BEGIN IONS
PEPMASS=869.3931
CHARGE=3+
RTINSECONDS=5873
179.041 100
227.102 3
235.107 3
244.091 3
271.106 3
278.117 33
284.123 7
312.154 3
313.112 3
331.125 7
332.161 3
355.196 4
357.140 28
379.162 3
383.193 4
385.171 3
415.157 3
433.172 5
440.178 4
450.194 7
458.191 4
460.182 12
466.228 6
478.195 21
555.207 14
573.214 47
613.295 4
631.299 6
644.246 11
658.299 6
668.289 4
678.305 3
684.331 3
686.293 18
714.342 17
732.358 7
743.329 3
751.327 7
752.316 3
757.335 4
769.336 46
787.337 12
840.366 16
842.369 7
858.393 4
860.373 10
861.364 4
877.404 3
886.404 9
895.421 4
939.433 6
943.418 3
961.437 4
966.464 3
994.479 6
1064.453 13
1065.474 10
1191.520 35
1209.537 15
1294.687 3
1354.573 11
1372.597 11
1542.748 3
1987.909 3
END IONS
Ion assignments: {"278.117": "y2 +VC[+57.0215]", "379.162": "y3 +T", "1064.453": "y10", "244.091": "b3 +AGD", "331.125": "b4 +S", "478.195": "b5 +F", "860.373": "b9", "961.437": "b10 +T", "1209.537": "b12 +FT", "1372.597": "b13 +Y", "313.112": "b4-H2O", "460.182": "b5-H2O", "842.369": "b9-H2O", "943.418": "b10-H2O", "1191.520": "b12-H2O", "1354.573": "b13-H2O", "450.194": "a5", "284.123": "internal PEG", "332.161": "internal SFP", "355.196": "internal VAPS", "357.140": "internal PSGD", "383.193": "internal PEGV", "573.214": "internal PSGDTD"}
Peptide candidates: {"AGDSFPEGVTFTYVAPSGDTDLTVC[+57.0215]": 0.90}
Molecular formula: C114H168N26O42S
Mass error: +1.7 ppm
Share of listed intensity explained: 43%
Backbone bonds with an ion: 10 of 24
Organism: Sordaria macrospora
Neutral mass: 2605.157 Da
Specificity: one end was not made by the enzyme
Residues the ladder does not order: A1-D3, P6-V9, F11-T12, V14-A15, P16-L22, V24-C25

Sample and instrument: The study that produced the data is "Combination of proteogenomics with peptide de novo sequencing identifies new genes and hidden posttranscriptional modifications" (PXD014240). Sample source (organism): Sordaria macrospora. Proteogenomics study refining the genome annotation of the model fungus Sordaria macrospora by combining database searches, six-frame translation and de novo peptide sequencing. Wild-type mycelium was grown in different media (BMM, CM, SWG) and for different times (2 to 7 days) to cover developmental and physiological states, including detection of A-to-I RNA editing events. The enzyme used for digestion was trypsin.